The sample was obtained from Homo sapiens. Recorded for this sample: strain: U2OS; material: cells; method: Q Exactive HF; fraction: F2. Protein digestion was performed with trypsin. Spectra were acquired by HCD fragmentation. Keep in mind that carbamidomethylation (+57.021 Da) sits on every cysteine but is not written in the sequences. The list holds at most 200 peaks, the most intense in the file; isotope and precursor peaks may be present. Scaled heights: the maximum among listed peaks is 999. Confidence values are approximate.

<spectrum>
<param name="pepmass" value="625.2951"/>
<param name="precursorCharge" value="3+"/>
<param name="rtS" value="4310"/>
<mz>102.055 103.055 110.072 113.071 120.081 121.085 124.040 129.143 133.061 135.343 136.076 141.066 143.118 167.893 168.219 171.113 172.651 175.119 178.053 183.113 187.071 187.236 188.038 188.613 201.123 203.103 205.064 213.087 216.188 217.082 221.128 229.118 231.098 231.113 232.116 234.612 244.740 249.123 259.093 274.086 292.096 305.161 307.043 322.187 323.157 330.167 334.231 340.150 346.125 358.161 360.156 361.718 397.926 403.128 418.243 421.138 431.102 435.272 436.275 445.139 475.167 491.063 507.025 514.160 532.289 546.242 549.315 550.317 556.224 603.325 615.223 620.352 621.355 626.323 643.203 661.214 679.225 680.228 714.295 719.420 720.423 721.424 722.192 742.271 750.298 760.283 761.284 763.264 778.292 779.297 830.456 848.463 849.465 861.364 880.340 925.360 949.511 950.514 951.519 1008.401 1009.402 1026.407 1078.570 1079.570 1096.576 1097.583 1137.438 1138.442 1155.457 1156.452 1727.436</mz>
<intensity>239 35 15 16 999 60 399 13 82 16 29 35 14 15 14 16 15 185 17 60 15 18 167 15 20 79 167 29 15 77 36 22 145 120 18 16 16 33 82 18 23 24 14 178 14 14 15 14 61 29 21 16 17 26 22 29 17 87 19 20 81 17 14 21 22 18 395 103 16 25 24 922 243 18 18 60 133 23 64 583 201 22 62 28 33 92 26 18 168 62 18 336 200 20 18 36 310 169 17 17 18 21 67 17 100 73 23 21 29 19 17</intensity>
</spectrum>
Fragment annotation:
102.055	imm(E)
120.081	imm(F)
121.085	imm(F) M+1
141.066	b2-CH4SO
143.118	internal VA-CO
171.113	internal VA
175.119	y1
201.123	internal EV-CO
203.103	internal TE-CO
205.064	b2
213.087	internal TE-H2O
217.082	internal SE
221.128	internal FT-CO
229.118	internal EV
231.098	internal TE
231.113	internal FT-H2O
232.116	internal FT-H2O M+1
249.123	internal FT
259.093	internal EE
274.086	b3-H2O
292.096	b3
305.161	y2-NH3
322.187	y2
330.167	internal TEV
340.150	internal EEV-H2O
346.125	internal SEE
358.161	internal EEV
403.128	b4-H2O
418.243	y3-NH3
421.138	b4
435.272	y3
436.275	y3 M+1
475.167	internal SEEE
532.289	y4-NH3
549.315	y4
550.317	y4 M+1
603.325	y5-NH3
615.223	b6-CH4SO
620.352	y5
621.355	y5 M+1
661.214	b6-H2O
679.225	b6
680.228	b6 M+1
714.295	b7-CH4SO
719.420	y6
720.423	y6 M+1
721.424	y6 M+2
750.298	a7
760.283	b7-H2O
761.284	b7-H2O M+1
778.292	b7
779.297	b7 M+1
830.456	y7-H2O
848.463	y7
849.465	y7 M+1
861.364	b8-CH4SO
925.360	b8
949.511	y8
950.514	y8 M+1
951.519	y8 M+2
1008.401	b9-H2O
1009.402	b9-H2O M+1
1026.407	b9
1078.570	y9-H2O
1079.570	y9-H2O M+1
1096.576	y9
1097.583	y9 M+1
1137.438	b10-H2O
1138.442	b10-H2O M+1
1155.457	b10
1156.452	b10 M+1
Top candidate: GM(+15.99)SEEEVFTEVANLFR, 99%
PTMs: oxidation on M2; Chemical formula: C81H124N20O29S; Monoisotopic mass: 1872.8564 Da; Explained intensity: 85%; Bond coverage: 13 of 15; Protein match: Paired amphipathic helix protein Sin3b (SIN3B, O75182); Species: Homo sapiens; Precursor neutral mass: 1872.863 Da; Stretches of unproven order: G1-M2